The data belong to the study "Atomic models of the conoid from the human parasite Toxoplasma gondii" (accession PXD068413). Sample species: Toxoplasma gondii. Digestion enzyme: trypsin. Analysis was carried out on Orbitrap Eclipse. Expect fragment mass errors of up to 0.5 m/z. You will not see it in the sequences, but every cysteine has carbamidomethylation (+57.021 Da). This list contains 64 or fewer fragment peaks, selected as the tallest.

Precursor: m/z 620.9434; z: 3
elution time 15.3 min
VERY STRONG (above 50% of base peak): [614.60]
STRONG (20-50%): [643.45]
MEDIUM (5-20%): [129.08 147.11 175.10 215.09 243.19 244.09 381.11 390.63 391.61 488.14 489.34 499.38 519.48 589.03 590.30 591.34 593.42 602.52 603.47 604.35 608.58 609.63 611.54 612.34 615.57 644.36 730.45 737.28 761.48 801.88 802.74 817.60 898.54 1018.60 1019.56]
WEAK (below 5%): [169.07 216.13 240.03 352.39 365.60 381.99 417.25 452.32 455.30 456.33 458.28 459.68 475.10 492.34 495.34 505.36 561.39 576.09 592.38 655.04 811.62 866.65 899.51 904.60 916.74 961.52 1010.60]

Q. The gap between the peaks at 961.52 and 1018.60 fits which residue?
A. That is a gap of 57.08, so it matches glycine (G) (residue mass 57.02).

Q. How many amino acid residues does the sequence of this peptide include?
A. A total of 19 residues.

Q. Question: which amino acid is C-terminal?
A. Arginine, R.

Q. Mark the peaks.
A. 175.10 = y1; 417.25 = y4; 590.30 = b5; 614.60 = parent-H2O^3+; 643.45 = y6; 644.36 = y6 13C; 730.45 = y7; 817.60 = y8; 904.60 = y9; 961.52 = y10; 1018.60 = y11; 1019.56 = y11 13C

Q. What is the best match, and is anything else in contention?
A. GM(+15.99)QQEGPVGGSSSPEQGGR
Match probability: 99%
Competing matches: none close

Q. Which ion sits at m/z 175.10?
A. The signal at m/z 175.10 corresponds to y1, namely the last residue (R), charge 1+.

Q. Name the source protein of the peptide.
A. Transmembrane protein (TGME49_220240, S8GRB2), residues 340 to 358.

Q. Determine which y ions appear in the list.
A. y1, y4, y6, y7, y8, y9, y10 and y11.